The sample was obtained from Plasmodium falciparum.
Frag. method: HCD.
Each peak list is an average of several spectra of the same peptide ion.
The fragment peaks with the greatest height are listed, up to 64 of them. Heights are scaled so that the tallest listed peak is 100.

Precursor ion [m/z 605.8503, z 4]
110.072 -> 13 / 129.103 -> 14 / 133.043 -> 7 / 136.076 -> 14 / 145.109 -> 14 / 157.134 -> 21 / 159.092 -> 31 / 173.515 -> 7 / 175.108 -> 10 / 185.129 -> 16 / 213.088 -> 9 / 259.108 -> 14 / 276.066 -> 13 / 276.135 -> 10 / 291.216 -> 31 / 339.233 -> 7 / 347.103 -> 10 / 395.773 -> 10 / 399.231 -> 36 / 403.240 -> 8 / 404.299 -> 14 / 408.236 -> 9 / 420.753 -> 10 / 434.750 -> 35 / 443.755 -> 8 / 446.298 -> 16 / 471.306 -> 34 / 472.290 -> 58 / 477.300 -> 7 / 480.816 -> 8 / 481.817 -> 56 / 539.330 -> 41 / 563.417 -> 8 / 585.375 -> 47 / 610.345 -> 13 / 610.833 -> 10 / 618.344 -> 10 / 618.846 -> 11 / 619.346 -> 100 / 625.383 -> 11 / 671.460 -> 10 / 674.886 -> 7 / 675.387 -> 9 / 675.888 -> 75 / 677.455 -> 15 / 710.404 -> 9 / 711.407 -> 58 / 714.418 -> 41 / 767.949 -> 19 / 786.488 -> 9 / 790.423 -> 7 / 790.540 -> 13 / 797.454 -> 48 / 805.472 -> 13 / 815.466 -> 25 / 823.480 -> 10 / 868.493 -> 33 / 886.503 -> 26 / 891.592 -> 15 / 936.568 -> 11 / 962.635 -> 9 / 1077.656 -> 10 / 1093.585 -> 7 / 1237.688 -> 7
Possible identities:
#1 (+144.10)-VLDIETALALC(+57.02)DATLNK(+144.10)K(+144.10) (firm)
Mods: an iTRAQ 4-plex tag on the N-terminus, carbamidomethylation on C11, an iTRAQ 4-plex tag on K17 and an iTRAQ 4-plex tag on K18
Calculated monoisotopic mass: 2419.3722 Da
Share of listed intensity explained: 68%
Residues whose order the peaks leave open: V1-D3
Annotated peaks: 133.043 = imm. C(cam); 145.109 = whole tag; 157.134 = internal AL-CO; 185.129 = internal AL; 276.066 = internal C(+57.02)D; 291.216 = y_1; 339.233 = y_3++; 347.103 = internal C(+57.02)DA; 395.773 = y_4++; 446.298 = y_5++; 472.290 = b_3; 481.817 = y_6++; 539.330 = y_7++; 563.417 = y_2; 585.375 = b_4; 610.345 = y_8-H2O++; 610.833 = y_8-NH3++; 619.346 = y_8++; 675.888 = y_9++; 677.455 = y_3; 711.407 = y_10++; 714.418 = b_5; 767.949 = y_11++; 790.540 = y_4; 797.454 = b_6-H2O; 815.466 = b_6; 868.493 = b_7-H2O; 886.503 = b_7; 891.592 = y_5; 962.635 = y_6; 1077.656 = y_7; 1237.688 = y_8